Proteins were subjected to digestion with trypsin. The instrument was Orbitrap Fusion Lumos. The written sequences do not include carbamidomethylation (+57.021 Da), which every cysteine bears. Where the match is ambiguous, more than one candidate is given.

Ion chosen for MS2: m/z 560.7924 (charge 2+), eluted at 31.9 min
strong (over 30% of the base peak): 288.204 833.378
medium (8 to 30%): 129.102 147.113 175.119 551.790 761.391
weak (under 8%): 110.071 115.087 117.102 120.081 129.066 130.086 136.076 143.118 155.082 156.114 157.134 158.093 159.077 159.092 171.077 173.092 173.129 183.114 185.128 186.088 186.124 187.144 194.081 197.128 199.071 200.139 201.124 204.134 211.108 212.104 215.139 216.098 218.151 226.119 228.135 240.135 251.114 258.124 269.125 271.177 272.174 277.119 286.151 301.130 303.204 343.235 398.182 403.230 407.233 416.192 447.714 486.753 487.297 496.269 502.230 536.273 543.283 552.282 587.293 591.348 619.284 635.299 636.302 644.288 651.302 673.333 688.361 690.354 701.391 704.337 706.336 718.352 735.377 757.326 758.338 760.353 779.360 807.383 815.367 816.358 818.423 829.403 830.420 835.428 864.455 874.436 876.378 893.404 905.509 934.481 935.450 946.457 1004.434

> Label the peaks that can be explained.
175.119 y(1)+, 288.204 y(2)+, 403.230 y(3)+, 688.361 y(6)+, 835.428 y(7)+, 496.269 y(8)++, 286.151 b(2)+, 619.284 b(5)+, 718.352 b(6)+, 833.378 b(7)+, 946.457 b(8)+, 158.093 y(1)-NH3+, 271.177 y(2)-NH3+, 269.125 b(2)-NH3+, 416.192 b(3)-NH3+, 815.367 b(7)-H2O+, 816.358 b(7)-NH3+, 690.354 a(6)+, 551.790 p-H2O++, 552.282 p-NH3++, 277.119 internal-FE, 120.081 Imm-F

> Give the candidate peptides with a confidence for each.
- ERFEGVDIR (very strong, 99%)

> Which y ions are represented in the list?
y1, y2, y3, y6, y7 and y8.

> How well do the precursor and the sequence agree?
Calculation gives m/z 560.7909, hence an error of +2.7 ppm.

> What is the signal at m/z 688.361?
The ion observed at m/z 688.361 is y(6)+. It represents the last 6 residues (EGVDIR), charge 1+.

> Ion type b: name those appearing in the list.
b2, b5, b6, b7 and b8.